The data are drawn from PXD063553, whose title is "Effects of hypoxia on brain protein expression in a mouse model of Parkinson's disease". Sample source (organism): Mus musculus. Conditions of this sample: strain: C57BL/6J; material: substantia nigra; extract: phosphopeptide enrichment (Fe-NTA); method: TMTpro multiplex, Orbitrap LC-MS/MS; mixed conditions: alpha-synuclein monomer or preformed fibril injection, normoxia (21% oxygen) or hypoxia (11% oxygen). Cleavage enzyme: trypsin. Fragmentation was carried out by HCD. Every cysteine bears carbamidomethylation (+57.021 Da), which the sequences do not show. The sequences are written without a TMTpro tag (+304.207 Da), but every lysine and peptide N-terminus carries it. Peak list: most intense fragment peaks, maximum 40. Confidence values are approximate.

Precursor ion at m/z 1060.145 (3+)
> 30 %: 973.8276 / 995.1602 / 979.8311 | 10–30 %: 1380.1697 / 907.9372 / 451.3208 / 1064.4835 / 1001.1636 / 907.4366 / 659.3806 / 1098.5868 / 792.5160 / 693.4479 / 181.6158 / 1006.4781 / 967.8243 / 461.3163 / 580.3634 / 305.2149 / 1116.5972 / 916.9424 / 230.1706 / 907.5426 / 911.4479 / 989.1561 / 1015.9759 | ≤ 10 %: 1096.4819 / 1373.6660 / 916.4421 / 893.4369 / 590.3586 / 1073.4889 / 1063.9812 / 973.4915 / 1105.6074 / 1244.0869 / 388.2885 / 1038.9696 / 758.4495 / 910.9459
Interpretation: RES(+79.97)VVS(+79.97)GDDRAEEDM(+15.99)DDVLEK
Chance of being right: 0.90
Chemical formula: C111[13C]14H208N30[15N]4O55P2S
Intensity explained: 22%
Cleavages seen: 7 of 20
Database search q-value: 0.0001
Protein match: Microtubule-associated protein 1B (Map1b, P14873)
Observed mass: 3177.413 Da
Residues whose order the peaks leave open: S3-D16
Peak assignments:
305.21	intact tag
451.32	y1
461.32	b1
580.36	y2
590.36	b2
659.38	b3-H3PO4
693.45	y3
758.45	b4-H3PO4
792.52	y4
907.54	y5
1105.61	y7-CH4SO